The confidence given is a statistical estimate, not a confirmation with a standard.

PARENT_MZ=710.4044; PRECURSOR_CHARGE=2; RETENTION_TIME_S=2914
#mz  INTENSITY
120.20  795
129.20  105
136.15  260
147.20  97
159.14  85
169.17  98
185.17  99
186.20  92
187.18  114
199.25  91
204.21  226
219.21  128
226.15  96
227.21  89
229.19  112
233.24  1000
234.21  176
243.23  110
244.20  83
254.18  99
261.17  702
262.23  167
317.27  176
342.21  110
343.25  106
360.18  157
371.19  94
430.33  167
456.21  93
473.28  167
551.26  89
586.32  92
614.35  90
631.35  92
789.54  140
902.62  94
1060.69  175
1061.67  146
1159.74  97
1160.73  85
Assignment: IFVSALNNMLLGK (confidence 0.99)
Mods: none; Monoisotopic mass: 1418.7956 Da; Precursor error: -0.9 ppm; Share of listed intensity explained: 66%; Bond coverage: 8 of 12; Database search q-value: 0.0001; Precursor neutral mass: 1418.794 Da
Peaks accounted for: Imm-F = 120.20, y1-H2O = 129.20, y1 = 147.20, y2-NH3 = 187.18, y2 = 204.21, a2 = 233.24, b2-H2O = 243.23, b2 = 261.17, y3 = 317.27, b3-H2O = 342.21, b3 = 360.18, y4 = 430.33, b6 = 631.35, y7 = 789.54, y8 = 902.62, y10 = 1060.69, y10 isotope = 1061.67, y11 = 1159.74, y11 isotope = 1160.73

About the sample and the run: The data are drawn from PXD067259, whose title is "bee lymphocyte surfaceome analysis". Organism of origin: Apis mellifera. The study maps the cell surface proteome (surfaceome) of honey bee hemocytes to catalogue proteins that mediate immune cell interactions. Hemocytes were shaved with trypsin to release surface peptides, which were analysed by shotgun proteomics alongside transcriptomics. Sample conditions: material: hemocytes; extract: cell-surface tryptic shaving peptides. Digest: trypsin. Acquisition: HCD on Orbitrap Exploris 240. Fragment masses are of low resolution, good to about 0.5 m/z.